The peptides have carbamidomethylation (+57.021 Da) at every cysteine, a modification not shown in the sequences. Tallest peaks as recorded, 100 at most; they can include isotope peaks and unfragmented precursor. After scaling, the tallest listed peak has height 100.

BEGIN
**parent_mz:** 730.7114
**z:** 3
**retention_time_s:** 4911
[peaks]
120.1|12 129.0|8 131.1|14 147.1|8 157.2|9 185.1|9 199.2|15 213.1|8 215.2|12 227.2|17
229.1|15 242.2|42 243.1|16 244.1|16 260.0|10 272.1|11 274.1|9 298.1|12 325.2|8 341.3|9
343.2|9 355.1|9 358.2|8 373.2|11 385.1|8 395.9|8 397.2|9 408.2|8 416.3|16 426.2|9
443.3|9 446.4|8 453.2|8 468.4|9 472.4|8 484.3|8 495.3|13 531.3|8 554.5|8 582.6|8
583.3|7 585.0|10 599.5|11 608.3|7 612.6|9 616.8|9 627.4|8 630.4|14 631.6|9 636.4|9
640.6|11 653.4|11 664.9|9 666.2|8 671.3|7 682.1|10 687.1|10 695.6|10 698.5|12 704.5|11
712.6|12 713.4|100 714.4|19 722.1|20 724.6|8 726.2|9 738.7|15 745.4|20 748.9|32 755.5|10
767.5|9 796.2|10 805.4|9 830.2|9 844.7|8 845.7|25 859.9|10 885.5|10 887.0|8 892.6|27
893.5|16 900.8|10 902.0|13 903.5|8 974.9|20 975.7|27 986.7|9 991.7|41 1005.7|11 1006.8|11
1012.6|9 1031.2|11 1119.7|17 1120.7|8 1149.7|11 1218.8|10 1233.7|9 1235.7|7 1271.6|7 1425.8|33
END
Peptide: IQMQVDQEVNLFDVDLRK 99%
Modifications: none | Precursor mass error: -1.2 ppm | Cleavages seen: 14 of 17 | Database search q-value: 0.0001 | Protein: Transmembrane protein (TGME49_311230, A0A125YPQ0) | Taxon: Toxoplasma gondii
Interpreted peaks: imm(F) 120.1, y1 147.1, b2 242.2, b6++ 358.2, b3 373.2, y3 416.3, b4-NH3 484.3, y4 531.3, b5-NH3 583.3, y5 630.4, y12++ 738.7, y6 745.4, y13++ 796.2, y14++ 845.7, y7 892.6, y7 iso1 893.5, y16++ 974.9, y8 1005.7, y9 1119.7, y9 iso1 1120.7, y10 1218.8

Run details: Organism(s): Toxoplasma gondii. Peptides were generated by digestion with trypsin. Acquisition instrument: Orbitrap Eclipse. Fragments were measured at unit resolution, so match them within 0.5 m/z.